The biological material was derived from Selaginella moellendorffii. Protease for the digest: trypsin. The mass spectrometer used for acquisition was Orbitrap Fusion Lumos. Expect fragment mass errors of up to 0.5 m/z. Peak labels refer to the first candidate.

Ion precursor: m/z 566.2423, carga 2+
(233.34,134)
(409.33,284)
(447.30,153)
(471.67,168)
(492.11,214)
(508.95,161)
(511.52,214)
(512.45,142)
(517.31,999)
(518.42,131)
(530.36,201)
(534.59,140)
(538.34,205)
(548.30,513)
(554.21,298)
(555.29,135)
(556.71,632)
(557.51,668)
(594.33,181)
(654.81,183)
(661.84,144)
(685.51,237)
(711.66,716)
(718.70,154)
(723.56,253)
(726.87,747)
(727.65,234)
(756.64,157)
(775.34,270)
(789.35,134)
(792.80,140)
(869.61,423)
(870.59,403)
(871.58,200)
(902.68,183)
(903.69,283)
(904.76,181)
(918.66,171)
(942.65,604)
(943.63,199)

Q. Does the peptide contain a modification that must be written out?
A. Yes. On the peptide: acetylation on the N-terminus and oxidation on M1.

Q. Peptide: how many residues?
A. Residue count: 8.

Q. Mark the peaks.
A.
* 409.33 = y_3
* 538.34 = y_4
* 685.51 = y_5
* 942.65 = y_7
* 447.30 = b_3
* 594.33 = b_4
* 723.56 = b_5
* 557.51 = parent-H2O(2+)
* 943.63 = y_7+i

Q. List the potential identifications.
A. [+42.0106]-M[+15.9949]EQFESFR, probability 98%

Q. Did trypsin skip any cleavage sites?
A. Count: 0.

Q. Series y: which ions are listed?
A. y3, y4, y5 and y7.